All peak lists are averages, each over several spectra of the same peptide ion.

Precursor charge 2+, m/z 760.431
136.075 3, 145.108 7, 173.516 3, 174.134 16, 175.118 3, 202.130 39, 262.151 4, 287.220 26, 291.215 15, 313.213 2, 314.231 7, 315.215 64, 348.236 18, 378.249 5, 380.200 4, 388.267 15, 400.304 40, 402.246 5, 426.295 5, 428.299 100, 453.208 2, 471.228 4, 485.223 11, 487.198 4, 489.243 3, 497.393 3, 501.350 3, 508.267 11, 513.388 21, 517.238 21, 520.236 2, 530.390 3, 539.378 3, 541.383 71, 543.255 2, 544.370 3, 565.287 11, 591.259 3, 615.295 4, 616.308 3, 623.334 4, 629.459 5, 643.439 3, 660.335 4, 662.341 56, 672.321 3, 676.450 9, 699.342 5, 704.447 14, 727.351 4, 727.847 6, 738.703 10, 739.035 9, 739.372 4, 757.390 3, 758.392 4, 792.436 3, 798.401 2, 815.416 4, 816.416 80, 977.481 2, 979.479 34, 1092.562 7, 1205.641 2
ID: [+144.1021]-GILLYGPPGC[+57.0215]GK[+144.1021], probability 99%
Cleavages seen: 11 of 11
Ion assignments:
  428.299 b3
  816.416 y7
  541.383 b4
  315.215 b2
  662.341 y5
  400.304 a3
  202.130 b1
  979.479 y8
  287.220 a2
  513.388 a4
  348.236 y2
  174.134 a1
  291.215 y1
  704.447 b5
  508.267 y3
  565.287 y4
  676.450 a5
  145.108 whole tag
  1092.562 y9
  380.200 y6++
  136.075 immonium Y
  1205.641 y10

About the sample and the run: Organism of origin: Plasmodium falciparum. How were the ions fragmented? By HCD.